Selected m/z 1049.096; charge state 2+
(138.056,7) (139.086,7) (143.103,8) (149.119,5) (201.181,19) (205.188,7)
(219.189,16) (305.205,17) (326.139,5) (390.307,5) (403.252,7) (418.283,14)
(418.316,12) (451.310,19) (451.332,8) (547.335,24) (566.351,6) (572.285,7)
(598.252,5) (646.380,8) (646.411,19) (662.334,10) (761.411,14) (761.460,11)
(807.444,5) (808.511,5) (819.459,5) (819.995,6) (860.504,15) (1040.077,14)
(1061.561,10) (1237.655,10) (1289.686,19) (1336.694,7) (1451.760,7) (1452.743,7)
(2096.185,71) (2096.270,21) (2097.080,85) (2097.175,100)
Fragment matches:
451.310 → y1+
566.351 → y2+
1237.655 → y8+
1451.760 → y10+
547.335 → b2+
646.411 → b3+
860.504 → b5+
1061.561 → b7+
1289.686 → b9+
390.307 → a1+
1040.077 → precursor-H2O++
Peptide call: (+304.21)-IEVDVSNLDIEDK(+304.21) [99%]
Calculated monoisotopic mass: 2096.1462 Da

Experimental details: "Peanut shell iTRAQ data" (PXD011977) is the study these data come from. Derived from Arachis hypogaea. Conditions of this sample: run type: fraction series; material: shell; extract: high-pH reversed-phase peptide fraction; itraq channels: mixed treatment conditions. Proteins were subjected to digestion with trypsin. Instrument = TripleTOF 5600.